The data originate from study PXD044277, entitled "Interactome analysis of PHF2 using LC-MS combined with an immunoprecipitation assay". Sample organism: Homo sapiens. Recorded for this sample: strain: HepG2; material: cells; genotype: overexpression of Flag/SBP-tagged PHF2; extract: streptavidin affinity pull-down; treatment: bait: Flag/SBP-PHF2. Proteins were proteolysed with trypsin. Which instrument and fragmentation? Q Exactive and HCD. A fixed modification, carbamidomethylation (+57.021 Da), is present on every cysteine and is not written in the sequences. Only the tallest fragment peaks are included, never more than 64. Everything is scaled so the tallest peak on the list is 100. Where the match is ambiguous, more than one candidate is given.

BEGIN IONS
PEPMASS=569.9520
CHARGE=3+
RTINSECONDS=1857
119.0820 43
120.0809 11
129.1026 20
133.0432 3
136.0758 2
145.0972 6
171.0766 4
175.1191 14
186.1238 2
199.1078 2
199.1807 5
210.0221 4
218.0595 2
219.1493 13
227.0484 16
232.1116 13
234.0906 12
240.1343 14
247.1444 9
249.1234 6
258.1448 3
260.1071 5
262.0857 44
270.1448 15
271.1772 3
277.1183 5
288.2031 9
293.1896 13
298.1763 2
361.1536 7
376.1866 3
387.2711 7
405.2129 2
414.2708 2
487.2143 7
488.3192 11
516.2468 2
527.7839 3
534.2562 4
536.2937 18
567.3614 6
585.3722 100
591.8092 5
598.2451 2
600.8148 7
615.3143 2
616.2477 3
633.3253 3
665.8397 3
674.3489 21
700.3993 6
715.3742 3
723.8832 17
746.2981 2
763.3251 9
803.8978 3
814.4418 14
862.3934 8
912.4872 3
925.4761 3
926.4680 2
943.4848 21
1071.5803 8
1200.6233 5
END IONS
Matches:
1. TCVFEKENDPTVLR (confidence 99%)
Modifications: only the fixed ones; Elemental formula: C73H118N20O25S; Calculated monoisotopic mass: 1706.8298 Da; Precursor mass error: +2.6 ppm; Cleavages seen: 13 of 13; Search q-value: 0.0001; From protein: Acetyl-CoA carboxylase 2 (ACACB, O00763)
Peaks accounted for:
  120.0809 immonium F
  133.0432 immonium C(cam)
  175.1191 y_1
  199.1078 int(PT)
  219.1493 int(VF-CO)
  232.1116 int(CV-CO)
  234.0906 a_2
  240.1343 int(EK-H2O)
  247.1444 int(VF)
  249.1234 int(FE-CO)
  258.1448 int(EK)
  260.1071 int(CV)
  262.0857 b_2
  271.1772 y_2-NH3
  277.1183 int(FE)
  288.2031 y_2
  293.1896 y_5++
  298.1763 int(PTV)
  361.1536 b_3
  376.1866 int(VFE)
  387.2711 y_3
  405.2129 int(FEK)
  487.2143 int(KEND)
  488.3192 y_4
  527.7839 y_9-NH3++
  534.2562 int(FEKE)
  536.2937 y_9++
  567.3614 y_5-H2O
  585.3722 y_5
  591.8092 y_10-H2O++
  600.8148 y_10++
  665.8397 y_11-NH3++
  674.3489 y_11++
  700.3993 y_6
  715.3742 y_12-NH3++
  723.8832 y_12++
  803.8978 y_13++
  814.4418 y_7
  925.4761 y_8-H2O
  943.4848 y_8
  1071.5803 y_9
  1200.6233 y_10